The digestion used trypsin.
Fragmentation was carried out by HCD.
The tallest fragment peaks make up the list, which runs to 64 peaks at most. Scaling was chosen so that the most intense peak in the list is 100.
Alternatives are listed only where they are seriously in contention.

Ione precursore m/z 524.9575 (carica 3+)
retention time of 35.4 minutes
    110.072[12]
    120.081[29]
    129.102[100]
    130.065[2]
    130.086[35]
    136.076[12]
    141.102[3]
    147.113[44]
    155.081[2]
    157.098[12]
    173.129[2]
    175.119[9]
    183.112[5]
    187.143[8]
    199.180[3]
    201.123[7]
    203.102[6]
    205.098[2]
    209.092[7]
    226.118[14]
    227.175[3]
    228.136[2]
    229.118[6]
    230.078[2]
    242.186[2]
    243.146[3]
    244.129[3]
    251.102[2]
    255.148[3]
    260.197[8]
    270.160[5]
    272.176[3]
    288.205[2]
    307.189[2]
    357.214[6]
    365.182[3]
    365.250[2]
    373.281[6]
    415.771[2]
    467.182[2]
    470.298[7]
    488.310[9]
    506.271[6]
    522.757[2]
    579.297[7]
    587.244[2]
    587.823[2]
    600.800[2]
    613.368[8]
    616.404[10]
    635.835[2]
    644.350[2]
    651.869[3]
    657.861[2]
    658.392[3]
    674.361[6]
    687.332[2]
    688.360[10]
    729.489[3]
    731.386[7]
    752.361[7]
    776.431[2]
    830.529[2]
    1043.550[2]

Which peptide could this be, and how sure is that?
(+43.01)-LNKDNDTLKDLLK
Confidence: 99%
Not ruled out: none close

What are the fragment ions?
129.10	a1
130.09	y1-17
147.11	y1
157.10	b1
187.14	y3^2
199.18	internal LL-28
201.12	internal DL-28
227.18	internal LL
229.12	internal DL
230.08	internal DN
242.19	y2-18
243.15	a2
244.13	internal KD
260.20	y2
357.21	internal LKD
365.25	y6^2
373.28	y3
415.77	y7^2
470.30	y4-18
488.31	y4
587.82	y10^2
600.80	b10^2
616.40	y5
651.87	y11^2
729.49	y6
830.53	y7

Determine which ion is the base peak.
The ion a1 accounts for m/z 129.102: the first residue (L), charge 1+, minus CO.

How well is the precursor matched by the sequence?
By calculation the m/z is 524.9579, which means an error of -0.8 ppm.

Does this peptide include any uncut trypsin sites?
2 missed: after K3 and K9.

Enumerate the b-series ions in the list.
b1 and b10.